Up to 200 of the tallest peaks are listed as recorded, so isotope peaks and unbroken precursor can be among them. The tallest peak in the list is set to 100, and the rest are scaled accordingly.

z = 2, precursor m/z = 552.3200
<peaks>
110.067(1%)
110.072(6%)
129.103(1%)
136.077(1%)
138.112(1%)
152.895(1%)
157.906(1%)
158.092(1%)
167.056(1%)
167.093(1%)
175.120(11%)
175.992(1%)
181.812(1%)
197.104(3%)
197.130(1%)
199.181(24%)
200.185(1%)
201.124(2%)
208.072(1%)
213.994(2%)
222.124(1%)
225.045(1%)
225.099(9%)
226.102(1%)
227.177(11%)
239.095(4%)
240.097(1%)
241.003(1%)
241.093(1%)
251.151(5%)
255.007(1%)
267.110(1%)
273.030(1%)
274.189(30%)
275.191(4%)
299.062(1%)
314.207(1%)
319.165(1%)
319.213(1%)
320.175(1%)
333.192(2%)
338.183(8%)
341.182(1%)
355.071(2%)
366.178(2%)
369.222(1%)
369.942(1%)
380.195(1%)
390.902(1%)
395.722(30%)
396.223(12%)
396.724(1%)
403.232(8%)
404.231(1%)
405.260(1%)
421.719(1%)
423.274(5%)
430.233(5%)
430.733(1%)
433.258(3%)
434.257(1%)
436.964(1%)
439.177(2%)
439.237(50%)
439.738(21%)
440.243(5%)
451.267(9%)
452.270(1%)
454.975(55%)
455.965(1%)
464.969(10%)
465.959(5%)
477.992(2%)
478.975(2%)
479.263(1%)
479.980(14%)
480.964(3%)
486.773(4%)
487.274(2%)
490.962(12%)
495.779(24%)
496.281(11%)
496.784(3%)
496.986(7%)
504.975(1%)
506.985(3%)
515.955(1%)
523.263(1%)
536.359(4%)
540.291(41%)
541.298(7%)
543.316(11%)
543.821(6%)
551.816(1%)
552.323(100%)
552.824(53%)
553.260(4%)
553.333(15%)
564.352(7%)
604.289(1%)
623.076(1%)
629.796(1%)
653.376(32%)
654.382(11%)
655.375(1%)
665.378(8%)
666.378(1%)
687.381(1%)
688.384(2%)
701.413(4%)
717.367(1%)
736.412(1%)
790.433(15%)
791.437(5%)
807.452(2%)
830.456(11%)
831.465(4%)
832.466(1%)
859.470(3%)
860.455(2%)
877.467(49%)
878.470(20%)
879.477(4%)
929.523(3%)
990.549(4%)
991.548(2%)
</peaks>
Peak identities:
175.120  y1 +R
274.189  y2 +V
403.232  y3 +E
540.291  y4 +H
653.376  y5 +L
790.433  y6 +H
395.722  y6 2+
877.467  y7 +S
439.237  y7 2+
990.549  y8 +L
495.779  y8 2+
227.177  b2 +IL
314.207  b3 +S
451.267  b4 +H
564.352  b5 +L
701.413  b6 +H
830.456  b7 +E
929.523  b8 +V
158.092  y1-NH3
523.263  y4-NH3
430.233  y7-H2O 2+
486.773  y8-H2O 2+
433.258  b4-H2O
199.181  a2
423.274  a4
536.359  a5
543.316  precursor-H2O 2+
552.323  precursor 2+
197.104  int(SH-CO)
201.124  int(LS)
225.099  int(SH)
251.151  int(HL)
267.110  int(HE)
320.175  int(LSH-H2O)
338.183  int(LSH)
366.178  int(HEV)
380.195  int(LHE)
479.263  int(LHEV)
110.072  immonium H
200.185  a2 13C
226.102  int(SH) 13C
275.191  y2 13C
396.223  y6 2+ 13C
396.724  y6 2+ 13C2
404.231  y3 13C
430.733  y7-H2O 2+ 13C
439.738  y7 2+ 13C
440.243  y7 2+ 13C2
452.270  b4 13C
487.274  y8-H2O 2+ 13C
496.281  y8 2+ 13C
496.784  y8 2+ 13C2
541.298  y4 13C
543.821  precursor-H2O 2+ 13C
552.824  precursor 2+ 13C
654.382  y5 13C
791.437  y6 13C
831.465  b7 13C
832.466  b7 13C2
878.470  y7 13C
879.477  y7 13C2
991.548  y8 13C
Putative IDs: {"ILSHLHEVR": "firm"}
Calculated mass: 1102.6247 Da
Share of listed intensity explained: 78%
Bond coverage: 8 of 8
Neutral mass: 1102.625 Da
Order taken from the database: none

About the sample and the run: Derived from Homo sapiens. Fragmentation = HCD.